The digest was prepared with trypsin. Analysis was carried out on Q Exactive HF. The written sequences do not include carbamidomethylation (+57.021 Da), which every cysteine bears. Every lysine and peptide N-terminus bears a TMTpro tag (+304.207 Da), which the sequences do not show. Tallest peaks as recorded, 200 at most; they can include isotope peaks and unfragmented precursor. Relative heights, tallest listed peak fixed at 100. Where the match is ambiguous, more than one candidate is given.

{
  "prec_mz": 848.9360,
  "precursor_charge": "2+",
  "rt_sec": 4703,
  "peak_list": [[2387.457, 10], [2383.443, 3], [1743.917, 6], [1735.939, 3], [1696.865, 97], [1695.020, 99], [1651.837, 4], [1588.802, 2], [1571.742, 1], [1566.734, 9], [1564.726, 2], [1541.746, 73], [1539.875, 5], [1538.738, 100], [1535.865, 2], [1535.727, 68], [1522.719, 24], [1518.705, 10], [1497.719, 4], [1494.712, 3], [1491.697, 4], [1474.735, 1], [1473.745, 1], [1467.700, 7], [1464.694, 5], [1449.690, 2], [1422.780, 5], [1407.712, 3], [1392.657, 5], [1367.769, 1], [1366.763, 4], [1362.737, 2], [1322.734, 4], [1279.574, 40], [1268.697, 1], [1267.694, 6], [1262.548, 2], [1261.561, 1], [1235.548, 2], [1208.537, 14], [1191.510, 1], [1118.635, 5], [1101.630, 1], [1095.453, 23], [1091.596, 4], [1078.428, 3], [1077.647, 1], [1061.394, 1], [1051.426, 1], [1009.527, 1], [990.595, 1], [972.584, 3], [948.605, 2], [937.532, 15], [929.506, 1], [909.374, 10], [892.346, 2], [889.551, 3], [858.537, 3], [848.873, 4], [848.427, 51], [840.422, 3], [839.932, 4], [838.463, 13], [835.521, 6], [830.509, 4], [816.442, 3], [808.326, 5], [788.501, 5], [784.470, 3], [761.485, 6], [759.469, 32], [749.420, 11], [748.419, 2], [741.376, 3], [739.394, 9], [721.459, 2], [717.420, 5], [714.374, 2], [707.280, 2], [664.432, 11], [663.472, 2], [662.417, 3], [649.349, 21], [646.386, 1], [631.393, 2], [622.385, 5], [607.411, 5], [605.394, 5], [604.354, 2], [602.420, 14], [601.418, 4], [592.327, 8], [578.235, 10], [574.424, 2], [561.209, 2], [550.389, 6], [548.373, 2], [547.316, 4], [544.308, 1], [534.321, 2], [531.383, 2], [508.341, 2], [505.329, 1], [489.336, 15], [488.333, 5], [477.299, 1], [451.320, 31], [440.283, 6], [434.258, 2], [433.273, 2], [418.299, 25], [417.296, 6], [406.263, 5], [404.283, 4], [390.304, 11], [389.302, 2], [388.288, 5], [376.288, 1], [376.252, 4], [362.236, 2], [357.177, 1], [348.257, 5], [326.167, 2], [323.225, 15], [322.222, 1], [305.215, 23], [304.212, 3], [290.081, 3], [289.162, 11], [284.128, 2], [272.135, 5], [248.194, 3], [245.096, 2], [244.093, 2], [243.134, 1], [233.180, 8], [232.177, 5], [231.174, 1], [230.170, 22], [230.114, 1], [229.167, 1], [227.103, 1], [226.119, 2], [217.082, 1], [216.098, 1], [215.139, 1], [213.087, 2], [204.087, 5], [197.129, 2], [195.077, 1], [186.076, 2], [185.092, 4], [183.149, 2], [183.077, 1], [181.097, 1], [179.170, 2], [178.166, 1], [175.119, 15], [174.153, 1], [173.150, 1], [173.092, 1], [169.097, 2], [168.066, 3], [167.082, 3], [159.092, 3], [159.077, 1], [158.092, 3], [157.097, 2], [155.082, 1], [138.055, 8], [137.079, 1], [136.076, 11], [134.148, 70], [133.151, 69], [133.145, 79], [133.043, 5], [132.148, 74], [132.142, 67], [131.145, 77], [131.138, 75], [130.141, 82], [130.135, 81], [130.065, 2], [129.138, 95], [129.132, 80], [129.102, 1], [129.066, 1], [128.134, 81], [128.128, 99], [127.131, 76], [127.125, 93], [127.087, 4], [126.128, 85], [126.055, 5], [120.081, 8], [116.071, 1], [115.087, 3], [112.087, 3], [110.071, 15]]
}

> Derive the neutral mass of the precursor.
By the relation M = (m/z − 1.00728) × 2, M is 1695.857 Da.

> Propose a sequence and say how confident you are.
1. IAIWTTECENR - 99%

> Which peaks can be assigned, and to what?
175.119: y(1) +R, 289.162: y(2) +N, 578.235: y(4) +CE, 707.280: y(5) +E, 808.326: y(6) +T, 909.374: y(7) +T, 1095.453: y(8) +W, 1208.537: y(9) +I, 1279.574: y(10) +A, 418.299: b(1) +I, 489.336: b(2) +A, 602.420: b(3) +I, 788.501: b(4) +W, 889.551: b(5) +T, 990.595: b(6) +T, 158.092: y(1)-NH3, 272.135: y(2)-NH3, 561.209: y(4)-NH3, 892.346: y(7)-NH3, 1078.428: y(8)-NH3, 1191.510: y(9)-NH3, 1261.561: y(10)-H2O, 1262.548: y(10)-NH3, 972.584: b(6)-H2O, 1101.630: b(7)-H2O, 390.304: a(1), 574.424: a(3), 839.932: p-H2O++, 840.422: p-NH3++, 1696.865: p, 112.087: imm R-NH3, 133.043: imm C(cam), 159.092: imm W, 305.215: tag ion, 126.128: reporter ion, 127.125: reporter ion, 127.131: reporter ion, 128.128: reporter ion, 128.134: reporter ion, 129.132: reporter ion, 129.138: reporter ion, 130.135: reporter ion, 130.141: reporter ion, 131.138: reporter ion, 131.145: reporter ion, 132.142: reporter ion, 132.148: reporter ion, 133.145: reporter ion, 133.151: reporter ion, 134.148: reporter ion

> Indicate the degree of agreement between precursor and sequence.
From the calculated m/z, 848.9360, an error of 0.0 ppm follows.

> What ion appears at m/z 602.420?
The ion b(3) accounts for m/z 602.420: the first 3 residues (IAI), charge 1+.

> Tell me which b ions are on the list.
b1, b2, b3, b4, b5 and b6.